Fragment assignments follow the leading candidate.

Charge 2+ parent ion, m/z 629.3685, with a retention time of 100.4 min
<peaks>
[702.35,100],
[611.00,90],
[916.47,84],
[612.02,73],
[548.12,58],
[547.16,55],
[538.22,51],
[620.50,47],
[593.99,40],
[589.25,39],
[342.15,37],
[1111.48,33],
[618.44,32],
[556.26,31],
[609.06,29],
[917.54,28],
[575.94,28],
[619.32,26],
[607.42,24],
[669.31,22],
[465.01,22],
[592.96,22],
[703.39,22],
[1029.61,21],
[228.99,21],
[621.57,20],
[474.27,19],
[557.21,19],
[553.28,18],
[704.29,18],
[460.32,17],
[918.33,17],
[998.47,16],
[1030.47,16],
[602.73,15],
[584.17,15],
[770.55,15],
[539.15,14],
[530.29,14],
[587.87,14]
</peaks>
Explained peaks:
m/z 228.99: b2
m/z 342.15: b3
m/z 460.32: y4
m/z 538.22: b5-H2O
m/z 539.15: b5-H2O 13C
m/z 556.26: b5
m/z 589.25: y5
m/z 620.50: parent-H2O^2
m/z 669.31: b6
m/z 702.35: y6
m/z 703.39: y6 13C
m/z 916.47: y8
m/z 917.54: y8 13C
m/z 998.47: b9
m/z 1029.61: y9
m/z 1030.47: y9 13C
m/z 1111.48: b10
Ranked matches:
- DLITILEEAIK - firm
Theoretical neutral mass: 1256.7228 Da; Precursor error: -0.3 ppm; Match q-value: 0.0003; Residues whose order the peaks leave open: D1-L2, T4-I5, E8-A9

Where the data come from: The sample was digested using trypsin. Frag. method: CID. The fragment scans are low resolution (about ±0.5 m/z).